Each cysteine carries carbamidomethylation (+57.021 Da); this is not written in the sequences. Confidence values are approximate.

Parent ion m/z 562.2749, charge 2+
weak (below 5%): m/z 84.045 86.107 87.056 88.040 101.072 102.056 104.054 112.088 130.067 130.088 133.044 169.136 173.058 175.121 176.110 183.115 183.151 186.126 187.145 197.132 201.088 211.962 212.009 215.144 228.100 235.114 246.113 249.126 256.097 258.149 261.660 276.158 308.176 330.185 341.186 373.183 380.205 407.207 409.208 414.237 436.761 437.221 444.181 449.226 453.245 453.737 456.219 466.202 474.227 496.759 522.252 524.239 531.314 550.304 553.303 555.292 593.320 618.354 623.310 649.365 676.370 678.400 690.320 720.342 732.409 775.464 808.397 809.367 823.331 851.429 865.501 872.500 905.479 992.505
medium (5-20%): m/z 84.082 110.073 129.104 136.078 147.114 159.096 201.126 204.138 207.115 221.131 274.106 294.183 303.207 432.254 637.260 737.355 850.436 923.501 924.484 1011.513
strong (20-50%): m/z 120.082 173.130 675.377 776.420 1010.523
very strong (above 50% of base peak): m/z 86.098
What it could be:
1) DGTINVDDFK: 98%
Mods: none | Monoisotopic mass: 1122.5193 Da | Protein match: U5 small nuclear ribonucleoprotein 200 kDa helicase (SNRNP200, O75643) | Position in protein: 528-537 | Species: Homo sapiens | Observed mass: 1122.535 Da | Cleavage: one end was not made by the enzyme | Order taken from the database: D1-G2
Interpreted peaks:
- 147.114: y_1
- 294.183: y_2
- 409.208: y_3
- 524.239: y_4
- 623.310: y_5
- 737.355: y_6
- 850.436: y_7
- 173.058: b_2
- 274.106: b_3
- 129.104: y_1-H2O
- 130.088: y_1-NH3
- 256.097: b_3-H2O
- 88.040: a_1
- 246.113: a_3
- 84.082: immonium K-NH3
- 86.098: immonium L/I
- 87.056: immonium N
- 120.082: immonium F

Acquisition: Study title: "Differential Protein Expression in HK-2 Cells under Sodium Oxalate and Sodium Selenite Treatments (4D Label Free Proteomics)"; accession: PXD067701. The sample analysed here came from Homo sapiens. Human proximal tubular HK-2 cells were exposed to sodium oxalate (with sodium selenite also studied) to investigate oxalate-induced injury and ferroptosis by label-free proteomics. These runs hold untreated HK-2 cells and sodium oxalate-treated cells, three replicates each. Recorded for this sample: strain: HK-2; material: cells; treatment: sodium oxalate. The peptides come from proteins digested with trypsin. How were the spectra acquired? On Q Exactive, using HCD.